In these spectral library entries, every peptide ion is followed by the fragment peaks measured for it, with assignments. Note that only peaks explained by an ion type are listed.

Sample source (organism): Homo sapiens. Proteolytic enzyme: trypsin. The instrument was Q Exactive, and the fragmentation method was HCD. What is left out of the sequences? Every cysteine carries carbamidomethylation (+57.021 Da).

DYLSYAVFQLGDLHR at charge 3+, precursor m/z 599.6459
251.1057  100 = a2
136.0773  50 = imm. Y
985.5381  41 = y8
279.1009  29 = b2
597.3160  28 = y5
322.1436  22 = internal SYA
710.4044  22 = y6
838.4679  15 = y7
175.1214  12 = y1
235.1104  11 = internal YA
1084.5995  11 = y9
425.2664  9 = y3
421.2127  9 = internal SYAV
1155.6218  6 = y10
276.1375  6 = internal FQ
392.1837  6 = b3
435.2285  6 = internal LSYA
821.4344  6 = y7-NH3
201.1261  5 = internal LS
143.1196  5 = internal AV-CO
703.3855  5 = y12^2
207.1157  4 = internal YA-CO
171.1154  4 = internal AV
312.1855  4 = y2
493.2739  4 = y8^2
540.2904  4 = y4
229.1228  4 = internal DL
How sure: very strong

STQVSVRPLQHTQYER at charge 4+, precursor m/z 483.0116
757.4116  100 = y12^2
175.1211  84 = y1
696.3359  64 = y5
538.2977  43 = y13^3
161.0942  41 = a2
136.0776  40 = imm. Y
595.2894  39 = y4
806.9398  35 = y13^2
505.2722  31 = y12^3
189.0895  27 = b2
833.3997  25 = y6
171.0789  24 = b2-H2O
467.2325  22 = y3
748.8950  20 = y12-NH3^2
748.4084  17 = y12-H2O^2
417.2076  16 = y6^2
408.1998  15 = y6-H2O^2
586.3030  14 = y9^2
664.3529  12 = y10^2
476.2552  11 = y11^3
How sure: very strong

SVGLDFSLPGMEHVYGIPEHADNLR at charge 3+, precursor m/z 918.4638
967.9680  100 = y17^2
951.4771  87 = y8
1284.6426  62 = y11
244.1324  41 = b3
1121.5830  27 = y10
1068.5238  27 = y19^2 iso1
1141.5533  21 = y20^2
1199.0580  20 = y21^2
1068.0195  19 = y19^2
651.2985  19 = internal PGMEHV
1024.5073  15 = y18^2
1383.7183  15 = y12
286.1425  14 = y5-NH3^2
402.2493  14 = y3
725.3712  13 = y6
552.2260  11 = internal PGMEH
1520.7456  11 = y13
329.2223  11 = a4
476.2430  11 = y8^2
1284.1144  9 = y23^2
760.8956  8 = y13^2
1064.5594  8 = y9
472.2446  8 = b5
1934.9111  7 = y17
415.1675  7 = internal PGME
454.2368  6 = b5-H2O
958.9753  6 = y17-H2O^2
588.3137  6 = y5
517.2751  5 = y4
1649.7828  5 = y14
385.2165  5 = y3-NH3
357.2187  5 = b4
688.3423  5 = b7-H2O
How sure: very strong